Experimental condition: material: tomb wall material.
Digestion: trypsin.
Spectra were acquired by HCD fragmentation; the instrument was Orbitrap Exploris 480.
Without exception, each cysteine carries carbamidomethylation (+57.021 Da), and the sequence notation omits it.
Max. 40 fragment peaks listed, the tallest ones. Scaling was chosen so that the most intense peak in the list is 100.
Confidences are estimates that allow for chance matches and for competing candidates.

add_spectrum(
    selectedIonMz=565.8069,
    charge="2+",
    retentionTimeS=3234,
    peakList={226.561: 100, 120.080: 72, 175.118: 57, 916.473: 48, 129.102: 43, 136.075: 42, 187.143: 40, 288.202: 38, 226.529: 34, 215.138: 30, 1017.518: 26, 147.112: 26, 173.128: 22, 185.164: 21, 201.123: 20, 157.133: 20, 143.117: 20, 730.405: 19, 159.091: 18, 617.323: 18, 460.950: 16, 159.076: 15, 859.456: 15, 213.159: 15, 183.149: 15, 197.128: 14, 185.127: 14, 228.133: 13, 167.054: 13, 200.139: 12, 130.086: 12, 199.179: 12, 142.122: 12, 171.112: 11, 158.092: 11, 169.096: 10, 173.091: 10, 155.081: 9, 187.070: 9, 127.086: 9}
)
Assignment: ITGELDVDLR (firm)
Calculated mass: 1129.5979 Da
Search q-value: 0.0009
Order taken from the database: D6-D8
Peaks accounted for: 158.09 y1-NH3, 175.12 y1, 187.14 a2, 197.13 b2-H2O, 215.14 b2, 288.20 y2, 617.32 y5, 730.41 y6, 859.46 y7, 916.47 y8, 1017.52 y9